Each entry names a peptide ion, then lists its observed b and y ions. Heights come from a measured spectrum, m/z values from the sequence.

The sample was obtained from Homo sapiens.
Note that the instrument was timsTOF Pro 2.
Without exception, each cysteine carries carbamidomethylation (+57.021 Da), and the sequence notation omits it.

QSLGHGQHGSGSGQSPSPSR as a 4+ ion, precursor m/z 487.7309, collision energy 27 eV
272.148 276 y5^2+
329.182 280 b3
359.204 267 y3
446.236 372 y4
523.262 232 b5
523.742 442 b11^2+
543.289 771 y5
567.258 302 b12^2+
580.284 486 b6
595.768 508 b13^2+
630.321 307 y6
659.798 999 b14^2+
703.314 250 b15^2+
708.342 473 b7
845.401 210 b8
902.433 92 y9
989.455 110 b10
1046.476 166 b11

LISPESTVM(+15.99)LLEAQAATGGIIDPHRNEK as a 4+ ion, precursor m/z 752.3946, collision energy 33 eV
390.709 999 y6^2+
540.303 485 b5
618.328 776 y11^2+
668.852 417 y12^2+
704.371 911 y13^2+
728.383 931 b7
739.889 776 y14^2+
780.411 698 y6
803.918 892 y15^2+
827.451 465 b8
839.437 805 y16^2+
895.438 659 y7
903.958 747 y17^2+
960.500 582 y18^2+
974.486 543 b9
1008.522 465 y8
1017.042 979 y19^2+
1087.570 543 b10
1090.560 465 y20^2+
1178.628 213 y10
1200.654 640 b11
1235.649 204 y11
1298.655 397 y24^2+
1329.697 563 b12
1336.697 388 y12
1400.734 213 b13
1407.734 465 y13

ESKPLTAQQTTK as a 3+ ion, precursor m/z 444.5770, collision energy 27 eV
248.160 356 y2
349.208 608 y3
442.230 454 b4
477.267 566 y4
494.277 398 y9^2+
555.314 238 b5
558.325 356 y10^2+
605.325 999 y5
656.361 314 b6
676.362 859 y6
727.398 91 b7
777.410 545 y7
855.457 272 b8
890.494 489 y8
987.547 433 y9

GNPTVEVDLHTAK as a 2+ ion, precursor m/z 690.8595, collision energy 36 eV
319.198 368 y3
370.172 646 b4
456.257 563 y4
469.241 526 b5
569.341 481 y5
598.283 293 b6
684.367 458 y6
783.436 969 y7
912.479 999 y8
925.463 263 b9
1011.547 458 y9
1112.595 398 y10
1209.647 263 y11

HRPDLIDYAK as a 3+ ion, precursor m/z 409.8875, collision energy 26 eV
218.150 190 y2
253.627 287 b4^2+
294.167 122 b2
310.169 122 b5^2+
366.711 141 b6^2+
381.213 246 y3
391.220 90 b3
424.225 572 b7^2+
496.240 224 y4
506.247 483 b4
545.798 63 y9^2+
609.324 219 y5
619.331 824 b5
722.408 132 y6
732.415 246 b6
837.435 70 y7
847.442 999 b7
934.488 87 y8
1010.505 80 b8

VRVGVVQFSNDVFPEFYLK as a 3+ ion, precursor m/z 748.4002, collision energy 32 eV
412.267 100 b4
443.269 999 b8^2+
511.335 230 b5
543.806 569 b10^2+
570.329 430 y4
601.320 569 b11^2+
610.404 220 b6
650.854 609 b12^2+
738.462 300 b7
796.424 689 y6
885.531 200 b8
943.492 699 y7
1157.588 240 y9
1201.632 519 b11
1271.631 490 y10

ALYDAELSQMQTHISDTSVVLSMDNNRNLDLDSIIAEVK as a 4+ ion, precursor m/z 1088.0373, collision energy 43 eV
348.192 513 b3
375.224 526 y3
534.256 594 b5
663.298 999 b6
776.383 526 b7
980.494 783 y17^2+
987.572 351 y9
1024.010 567 y18^2+
1080.552 756 y19^2+
1095.523 864 b20^2+
1152.065 432 b21^2+
1223.136 742 y22^2+
1273.660 972 y23^2+

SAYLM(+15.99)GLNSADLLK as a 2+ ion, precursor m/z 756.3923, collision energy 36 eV
322.140 396 b3
373.281 408 y3
435.224 438 b4
488.308 296 y4
559.345 597 y5
582.259 118 b5
639.281 284 b6
646.377 396 y6
752.365 355 b7
760.420 875 y7
866.408 248 b8
873.504 307 y8
930.525 999 y9
953.440 165 b9
1077.561 739 y10
1139.504 77 b11
1190.645 325 y11
1252.588 390 b12

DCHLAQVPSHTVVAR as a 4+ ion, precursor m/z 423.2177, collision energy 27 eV
341.703 376 y6^2+
345.224 247 y3
385.219 380 y7^2+
413.124 999 b3
433.746 380 y8^2+
444.293 255 y4
526.208 213 b4
545.341 418 y5
597.245 414 b5
682.399 242 y6
725.304 305 b6
769.432 268 y7
824.372 92 b7
866.484 247 y8

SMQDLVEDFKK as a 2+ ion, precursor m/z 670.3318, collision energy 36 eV
347.138 837 b3
422.276 999 y3
462.165 558 b4
537.303 441 y4
666.346 767 y5
765.414 801 y6
878.498 511 y7
993.525 604 y8
1121.584 128 y9

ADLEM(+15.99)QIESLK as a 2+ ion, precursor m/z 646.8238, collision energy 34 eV
300.155 193 b3
347.229 977 y3
429.198 287 b4
476.271 502 y4
589.356 999 y5
704.292 139 b6
717.414 367 y6
817.376 193 b7
864.450 363 y7
993.492 403 y8
1033.451 394 b9
1106.576 58 y9
1146.535 152 b10

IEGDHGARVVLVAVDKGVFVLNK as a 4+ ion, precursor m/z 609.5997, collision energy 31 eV
261.156 877 y2
374.240 405 y3
415.182 490 b4
452.784 763 y8^2+
473.308 405 y4
552.241 999 b5
574.315 622 b11^2+
620.377 386 y5
623.849 650 b12^2+
659.367 669 b13^2+
708.902 556 b14^2+
719.445 829 y6
776.466 782 y7
836.401 217 b8
858.973 565 b17^2+
908.507 471 b18^2+
935.469 509 b9
1019.588 236 y9
1031.576 254 b20^2+
1118.657 528 y10
1147.622 94 b11
1189.694 226 y11
1246.690 189 b12

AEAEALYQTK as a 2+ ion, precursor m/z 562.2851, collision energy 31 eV
248.160 38 y2
272.124 135 b3
376.219 91 y3
401.167 188 b4
472.204 17 b5
539.282 325 y4
585.288 42 b6
652.366 414 y5
723.404 989 y6
748.351 54 b7
852.446 590 y7
876.410 32 b8
923.483 999 y8
1052.526 38 y9

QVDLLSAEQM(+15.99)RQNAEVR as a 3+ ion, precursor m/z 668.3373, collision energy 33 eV
274.187 267 y2
456.245 337 b4
569.329 229 b5
574.285 395 y9^2+
588.310 293 y5
638.807 732 y10^2+
644.322 146 b11^2+
674.325 598 y11^2+
716.369 636 y6
717.841 999 y12^2+
765.372 490 b13^2+
774.383 713 y13^2+
830.925 426 y14^2+
856.441 611 b8
888.439 840 y15^2+
937.973 305 y16^2+